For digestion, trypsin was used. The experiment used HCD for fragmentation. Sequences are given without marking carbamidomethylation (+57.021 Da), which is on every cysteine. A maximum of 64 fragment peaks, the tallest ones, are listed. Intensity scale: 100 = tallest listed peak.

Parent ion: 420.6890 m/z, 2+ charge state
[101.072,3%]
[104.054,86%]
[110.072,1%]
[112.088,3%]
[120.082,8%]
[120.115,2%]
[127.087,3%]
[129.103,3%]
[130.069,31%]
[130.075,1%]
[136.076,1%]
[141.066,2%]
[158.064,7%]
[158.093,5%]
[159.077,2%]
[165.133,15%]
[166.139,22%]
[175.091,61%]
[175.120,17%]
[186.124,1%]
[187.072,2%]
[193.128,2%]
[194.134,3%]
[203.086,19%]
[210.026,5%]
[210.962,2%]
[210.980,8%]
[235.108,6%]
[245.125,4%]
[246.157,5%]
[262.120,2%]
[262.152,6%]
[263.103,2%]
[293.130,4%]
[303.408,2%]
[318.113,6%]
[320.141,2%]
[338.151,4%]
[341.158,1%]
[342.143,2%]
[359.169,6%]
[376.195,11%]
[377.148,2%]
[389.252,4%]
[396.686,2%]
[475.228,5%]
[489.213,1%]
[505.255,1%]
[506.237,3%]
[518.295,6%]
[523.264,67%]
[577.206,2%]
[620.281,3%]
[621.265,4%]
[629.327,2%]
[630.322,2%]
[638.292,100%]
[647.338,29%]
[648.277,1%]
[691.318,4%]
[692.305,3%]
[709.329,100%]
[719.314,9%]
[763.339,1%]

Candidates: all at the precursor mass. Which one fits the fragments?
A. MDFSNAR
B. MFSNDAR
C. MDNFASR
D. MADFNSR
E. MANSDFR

Answer: D

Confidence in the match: 99%
Annotated peaks:
y1 175.120
y2 262.152
y3 376.195
y4 523.264
y5 638.292
y6 709.329
b2 203.086
b3 318.113
y1-NH3 158.093
y2-NH3 245.125
y3-NH3 359.169
y4-H2O 505.255
y4-NH3 506.237
y5-H2O 620.281
y5-NH3 621.265
y6-H2O 691.318
y6-NH3 692.305
a2 175.091
int. AD-CO 159.077
int. AD 187.072
int. DF-CO 235.108
int. FN 262.120
int. DF 263.103
int. DFN 377.148
Imm-M 104.054
Imm-R-NH3 112.088
Imm-F 120.082